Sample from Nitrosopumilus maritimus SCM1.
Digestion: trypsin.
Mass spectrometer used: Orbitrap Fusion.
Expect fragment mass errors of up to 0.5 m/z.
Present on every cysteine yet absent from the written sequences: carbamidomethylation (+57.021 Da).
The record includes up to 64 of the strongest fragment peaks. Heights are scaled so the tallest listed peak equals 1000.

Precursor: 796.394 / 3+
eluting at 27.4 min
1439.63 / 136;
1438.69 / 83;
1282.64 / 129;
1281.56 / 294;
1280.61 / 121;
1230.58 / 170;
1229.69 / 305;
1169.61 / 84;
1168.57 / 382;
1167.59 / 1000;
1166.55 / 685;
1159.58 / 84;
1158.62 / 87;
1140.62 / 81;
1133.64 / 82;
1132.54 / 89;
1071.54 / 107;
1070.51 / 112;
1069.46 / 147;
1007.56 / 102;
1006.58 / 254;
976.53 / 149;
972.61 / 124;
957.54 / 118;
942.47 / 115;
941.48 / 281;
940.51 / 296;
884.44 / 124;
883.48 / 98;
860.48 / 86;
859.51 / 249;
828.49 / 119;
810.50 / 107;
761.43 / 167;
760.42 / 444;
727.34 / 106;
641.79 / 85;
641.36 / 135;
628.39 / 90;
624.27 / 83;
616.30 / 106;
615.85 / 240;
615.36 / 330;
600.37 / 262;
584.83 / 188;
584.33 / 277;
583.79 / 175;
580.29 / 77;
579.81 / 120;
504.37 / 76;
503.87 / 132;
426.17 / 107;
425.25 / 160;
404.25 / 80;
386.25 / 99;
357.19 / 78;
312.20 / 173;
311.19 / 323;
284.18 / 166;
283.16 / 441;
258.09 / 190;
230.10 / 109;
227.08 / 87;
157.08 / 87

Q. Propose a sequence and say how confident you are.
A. TPISTQSIENSPCLVCPVEQK (confidence 99%)

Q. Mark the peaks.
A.
404.25,y3
600.37,y5
760.42,y6
859.51,y7
972.61,y8
1132.54,y9
1229.69,y10
615.36,y10++
628.39,b6
828.49,b8
957.54,b9
1158.62,b11
579.81,b11++
386.25,y3-H2O
810.50,b8-H2O
940.51,b9-NH3
1140.62,b11-H2O
761.43,y6 M+1
860.48,y7 M+1
1230.58,y10 M+1